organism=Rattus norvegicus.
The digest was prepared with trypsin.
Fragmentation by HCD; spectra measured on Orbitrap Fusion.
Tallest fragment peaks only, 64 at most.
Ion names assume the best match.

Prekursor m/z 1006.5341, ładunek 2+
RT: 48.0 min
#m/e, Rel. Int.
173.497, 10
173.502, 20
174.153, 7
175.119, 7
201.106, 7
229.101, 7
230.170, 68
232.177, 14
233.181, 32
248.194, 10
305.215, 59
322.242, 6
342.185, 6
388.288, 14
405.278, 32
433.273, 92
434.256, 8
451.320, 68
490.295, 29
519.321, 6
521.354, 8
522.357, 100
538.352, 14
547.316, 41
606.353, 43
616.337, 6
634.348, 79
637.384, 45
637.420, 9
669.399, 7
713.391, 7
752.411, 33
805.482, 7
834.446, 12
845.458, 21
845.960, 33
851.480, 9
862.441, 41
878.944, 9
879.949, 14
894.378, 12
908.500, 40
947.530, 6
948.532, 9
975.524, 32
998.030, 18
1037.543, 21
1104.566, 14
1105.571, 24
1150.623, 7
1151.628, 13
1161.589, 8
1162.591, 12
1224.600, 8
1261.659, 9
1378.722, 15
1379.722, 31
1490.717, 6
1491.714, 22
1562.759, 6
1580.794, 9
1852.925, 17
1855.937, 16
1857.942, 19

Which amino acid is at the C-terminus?
It is lysine (K).

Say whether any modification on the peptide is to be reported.
Yes, it has a TMTpro tag on the N-terminus and a TMTpro tag on K14.

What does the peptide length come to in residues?
Peptide length = 14 residues.

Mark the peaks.
internal PM-28 at 201.106, internal PM at 229.101, whole tag at 305.215, internal PMI at 342.185, a1 at 405.278, b1 at 433.273, y1 at 451.320, b2 at 490.295, a3 at 519.321, y2 at 522.357, b3 at 547.316, a4 at 606.353, b4-18 at 616.337, b4 at 634.348, y3 at 637.384, b5-18 at 713.391, y4 at 752.411, y5-17 at 834.446, y5 at 851.480, b6 at 862.441, y6 at 908.500, a7 at 947.530, b7 at 975.524, parent-17^2 at 998.030, y7 at 1037.543, b8 at 1104.566, y8 at 1150.623, b9 at 1161.589, y10 at 1378.722, b12 at 1490.717, y13-17 at 1562.759

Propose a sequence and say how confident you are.
1. (+304.21)-QGGSPMIEGVDDAK(+304.21), 0.99